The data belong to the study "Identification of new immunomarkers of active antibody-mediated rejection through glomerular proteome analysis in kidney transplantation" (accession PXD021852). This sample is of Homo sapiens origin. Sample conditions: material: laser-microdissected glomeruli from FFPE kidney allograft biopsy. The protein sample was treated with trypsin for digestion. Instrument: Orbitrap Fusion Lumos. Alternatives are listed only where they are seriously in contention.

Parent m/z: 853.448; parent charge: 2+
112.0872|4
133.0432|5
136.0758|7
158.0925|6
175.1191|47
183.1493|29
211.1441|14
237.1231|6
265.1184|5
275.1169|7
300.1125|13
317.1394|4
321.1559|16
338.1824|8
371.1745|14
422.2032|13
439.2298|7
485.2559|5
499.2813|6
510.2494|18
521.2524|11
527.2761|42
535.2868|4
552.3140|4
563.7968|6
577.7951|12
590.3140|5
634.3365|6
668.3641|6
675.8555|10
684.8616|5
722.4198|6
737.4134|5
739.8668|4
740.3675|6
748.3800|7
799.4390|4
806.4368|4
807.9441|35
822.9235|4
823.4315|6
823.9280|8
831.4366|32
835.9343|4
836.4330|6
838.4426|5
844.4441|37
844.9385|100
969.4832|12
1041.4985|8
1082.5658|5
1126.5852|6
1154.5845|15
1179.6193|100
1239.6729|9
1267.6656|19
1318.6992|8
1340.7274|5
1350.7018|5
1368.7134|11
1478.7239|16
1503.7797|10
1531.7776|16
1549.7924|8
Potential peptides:
  PIC[+57.0215]RPIC[+57.0215]SGLLTYR (confidence 99%)
Modified residues: carbamidomethylation on C3 and carbamidomethylation on C7 | Chemical formula: C74H124N22O20S2 | Theoretical neutral mass: 1704.8804 Da | Bond coverage: 11 of 13 | Protein's organism: Homo sapiens | Residues the ladder does not order: P1-I2, C7-S8
Interpreted peaks:
112.09 → imm R-NH3
133.04 → imm C(cam)
136.08 → imm Y
158.09 → y1-NH3
175.12 → y1
183.15 → a2
211.14 → b2
237.12 → internal-TY-CO
265.12 → internal-TY
317.14 → internal-C[+57.0215]R
321.16 → y2-NH3
338.18 → y2
371.17 → b3
422.20 → y3-NH3
439.23 → y3
499.28 → a4
510.25 → b4-NH3
521.25 → b9++
527.28 → b4
535.29 → y4-NH3
552.31 → y4
577.80 → b10++
590.31 → y10++
634.34 → b11++
668.36 → y11++
675.86 → b12-H2O++
684.86 → b12++
722.42 → y6
737.41 → b6
739.87 → y12-NH3++
740.37 → y12-NH3++ 13C
748.38 → y12++
844.44 → precursor-H2O++
844.94 → precursor-NH3++
969.48 → y8
1041.50 → b9
1082.57 → y9
1126.59 → a10
1154.58 → b10
1179.62 → y10
1239.67 → a11
1267.67 → b11
1318.70 → y11-NH3
1340.73 → a12
1350.70 → b12-H2O
1368.71 → b12
1478.72 → y12-NH3
1503.78 → a13
1531.78 → b13